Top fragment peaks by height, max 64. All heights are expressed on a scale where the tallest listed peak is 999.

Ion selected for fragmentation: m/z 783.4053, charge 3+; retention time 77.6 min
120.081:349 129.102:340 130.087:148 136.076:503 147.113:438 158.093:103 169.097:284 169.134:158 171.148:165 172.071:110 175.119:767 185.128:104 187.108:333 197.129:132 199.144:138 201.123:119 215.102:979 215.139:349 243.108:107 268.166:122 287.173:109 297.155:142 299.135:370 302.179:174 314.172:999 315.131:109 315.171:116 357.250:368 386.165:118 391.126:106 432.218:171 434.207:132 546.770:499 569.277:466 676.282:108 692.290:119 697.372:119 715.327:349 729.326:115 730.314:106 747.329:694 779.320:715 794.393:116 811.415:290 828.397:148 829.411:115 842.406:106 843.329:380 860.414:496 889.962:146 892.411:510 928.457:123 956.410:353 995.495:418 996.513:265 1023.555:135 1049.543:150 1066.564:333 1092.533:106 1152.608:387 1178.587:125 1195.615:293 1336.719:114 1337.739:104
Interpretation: no reliable match
Neutral mass: 2347.194 Da

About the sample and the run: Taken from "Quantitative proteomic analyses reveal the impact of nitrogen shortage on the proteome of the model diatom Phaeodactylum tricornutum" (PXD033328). Origin (species): Phaeodactylum tricornutum. The sample: strain: Pt1 CCMP2561; material: cells; time: 7 days. The digest was prepared with trypsin. The instrument in this experiment was Q Exactive HF; ions were fragmented by HCD.